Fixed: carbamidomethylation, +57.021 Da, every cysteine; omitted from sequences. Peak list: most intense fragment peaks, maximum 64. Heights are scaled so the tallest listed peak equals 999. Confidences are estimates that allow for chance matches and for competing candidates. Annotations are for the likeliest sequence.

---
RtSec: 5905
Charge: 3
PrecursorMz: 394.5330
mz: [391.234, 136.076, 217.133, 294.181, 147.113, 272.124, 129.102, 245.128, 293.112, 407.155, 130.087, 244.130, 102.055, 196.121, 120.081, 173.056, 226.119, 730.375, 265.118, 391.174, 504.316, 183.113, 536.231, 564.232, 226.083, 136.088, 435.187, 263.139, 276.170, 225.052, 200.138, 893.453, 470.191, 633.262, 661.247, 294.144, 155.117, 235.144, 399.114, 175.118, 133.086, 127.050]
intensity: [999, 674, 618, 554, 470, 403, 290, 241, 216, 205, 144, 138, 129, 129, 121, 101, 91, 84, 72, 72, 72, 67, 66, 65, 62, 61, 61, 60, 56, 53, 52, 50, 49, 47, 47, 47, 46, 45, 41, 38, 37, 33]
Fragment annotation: immonium E (102.055), immonium F (120.081), y1-H2O (129.102), y1-NH3 (130.087), immonium Y (136.076), y1 (147.113), b2 (173.056), y3++ (196.121), PF-CO internal (217.133), VY-CO internal (235.144), a3 (244.130), PF internal (245.128), VY internal (263.139), YE-CO internal (265.118), b3 (272.124), y2-H2O (276.170), YE internal (293.112), y2 (294.181), y3 (391.234), YEN internal (407.155), b4 (435.187), y4 (504.316), a5 (536.231), b5 (564.232), b6-NH3 (661.247), y6-NH3 (730.375)
Best match: DGVYENIPFK (almost certain, 99%)
Mass error: +0.6 ppm | Explained intensity: 88% | Protein: Cytochrome c oxidase subunit 8, mitochondrial (COX8, P04039) | Species: Saccharomyces cerevisiae | Precursor neutral mass: 1180.577 Da

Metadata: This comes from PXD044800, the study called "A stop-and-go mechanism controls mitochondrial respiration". Organism of origin: Saccharomyces cerevisiae. Experimental condition: material: mitochondria. Enzyme used for proteolysis: trypsin. Analysis was carried out on Orbitrap Exploris 480.